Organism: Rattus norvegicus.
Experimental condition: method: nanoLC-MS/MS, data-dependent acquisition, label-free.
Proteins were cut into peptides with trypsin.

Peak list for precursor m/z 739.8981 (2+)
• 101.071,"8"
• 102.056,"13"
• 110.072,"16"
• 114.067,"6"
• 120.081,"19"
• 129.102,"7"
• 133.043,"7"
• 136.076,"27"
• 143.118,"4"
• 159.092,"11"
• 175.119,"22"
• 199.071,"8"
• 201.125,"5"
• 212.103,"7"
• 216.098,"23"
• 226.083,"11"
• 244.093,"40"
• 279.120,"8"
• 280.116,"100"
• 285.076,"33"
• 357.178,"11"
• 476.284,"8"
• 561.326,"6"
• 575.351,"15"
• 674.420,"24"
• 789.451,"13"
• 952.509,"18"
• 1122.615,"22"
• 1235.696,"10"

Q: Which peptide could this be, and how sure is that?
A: NELGLYDVVSTLR
Confidence: almost certain
Runners-up: none

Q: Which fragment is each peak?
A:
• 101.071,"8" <?>
• 102.056,"13" <imm E>
• 110.072,"16" <?>
• 114.067,"6" <?>
• 120.081,"19" <?>
• 129.102,"7" <?>
• 133.043,"7" <?>
• 136.076,"27" <imm Y>
• 143.118,"4" <?>
• 159.092,"11" <?>
• 175.119,"22" <y1>
• 199.071,"8" <?>
• 201.125,"5" <?>
• 212.103,"7" <?>
• 216.098,"23" <a2>
• 226.083,"11" <b2-H2O>
• 244.093,"40" <b2>
• 279.120,"8" <?>
• 280.116,"100" <?>
• 285.076,"33" <?>
• 357.178,"11" <b3>
• 476.284,"8" <y4>
• 561.326,"6" <?>
• 575.351,"15" <y5>
• 674.420,"24" <y6>
• 789.451,"13" <y7>
• 952.509,"18" <y8>
• 1122.615,"22" <y10>
• 1235.696,"10" <y11>

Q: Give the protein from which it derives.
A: Inducible T-cell co-stimulator ligand (Icoslg, F1LVL2), residues 199 to 211 (shared; other genes: 1).